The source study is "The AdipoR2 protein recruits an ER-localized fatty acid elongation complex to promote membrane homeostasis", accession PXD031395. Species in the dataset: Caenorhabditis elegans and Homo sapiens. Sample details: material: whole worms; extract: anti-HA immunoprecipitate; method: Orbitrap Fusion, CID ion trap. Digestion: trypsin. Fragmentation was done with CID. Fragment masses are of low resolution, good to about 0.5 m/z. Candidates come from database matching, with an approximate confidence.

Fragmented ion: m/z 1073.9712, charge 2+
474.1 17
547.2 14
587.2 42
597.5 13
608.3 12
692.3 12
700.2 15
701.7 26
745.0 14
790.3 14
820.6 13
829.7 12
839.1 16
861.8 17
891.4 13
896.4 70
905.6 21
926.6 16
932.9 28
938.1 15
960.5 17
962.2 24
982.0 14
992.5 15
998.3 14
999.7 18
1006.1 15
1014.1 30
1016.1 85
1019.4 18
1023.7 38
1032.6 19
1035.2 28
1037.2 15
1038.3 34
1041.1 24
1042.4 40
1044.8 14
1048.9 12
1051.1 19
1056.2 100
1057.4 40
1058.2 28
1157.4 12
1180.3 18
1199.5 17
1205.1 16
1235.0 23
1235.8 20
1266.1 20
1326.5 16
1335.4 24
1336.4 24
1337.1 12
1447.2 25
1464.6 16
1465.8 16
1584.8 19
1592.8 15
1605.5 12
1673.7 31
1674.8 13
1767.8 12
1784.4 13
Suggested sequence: C[+45.9877]EM[+15.9949]EQQSQEYQ[+0.9840]ILLDVK, probability 75%
Peak assignments: 474.1 = y4, 587.2 = y5, 700.2 = y6, 992.5 = y8, 1336.4 = y11, 1447.2 = b11, 1464.6 = y12, 1592.8 = y13, 1673.7 = b13, 1674.8 = b13+i